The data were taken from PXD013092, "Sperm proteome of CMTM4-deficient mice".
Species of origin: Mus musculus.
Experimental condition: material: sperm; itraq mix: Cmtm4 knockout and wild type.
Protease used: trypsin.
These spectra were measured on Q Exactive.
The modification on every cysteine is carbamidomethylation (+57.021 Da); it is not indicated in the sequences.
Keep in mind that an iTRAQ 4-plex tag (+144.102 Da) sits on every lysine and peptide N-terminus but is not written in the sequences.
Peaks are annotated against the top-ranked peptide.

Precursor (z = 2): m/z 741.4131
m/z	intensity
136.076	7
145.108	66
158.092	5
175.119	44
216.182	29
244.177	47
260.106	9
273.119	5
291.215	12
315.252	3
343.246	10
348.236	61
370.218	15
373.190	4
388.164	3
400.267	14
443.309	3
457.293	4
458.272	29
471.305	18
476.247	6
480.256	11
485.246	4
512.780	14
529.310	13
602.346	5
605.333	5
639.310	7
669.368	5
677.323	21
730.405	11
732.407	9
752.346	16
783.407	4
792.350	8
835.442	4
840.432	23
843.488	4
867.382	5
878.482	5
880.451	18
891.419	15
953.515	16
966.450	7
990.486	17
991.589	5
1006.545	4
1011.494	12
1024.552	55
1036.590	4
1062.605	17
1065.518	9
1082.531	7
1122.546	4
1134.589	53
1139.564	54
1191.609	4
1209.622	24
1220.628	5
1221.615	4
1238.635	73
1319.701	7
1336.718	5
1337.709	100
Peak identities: y1 +K 291.215; y2 +G 348.236; y11 1238.635; b1 +V 244.177; b2 +V 343.246; b10 1134.589; b11 +G 1191.609; y10-NH3 1122.546; y11-H2O 1220.628; y11-NH3 1221.615; b7-H2O 843.488; a1 216.182; a2 315.252; parent-H2O++ 732.407; internal-GNT 273.119; whole tag 145.108
Proposed sequence: VVSIFGNTGDGK (prob. 90%)
Calculated monoisotopic mass: 1480.8129 Da
Cleavages seen: 4 of 11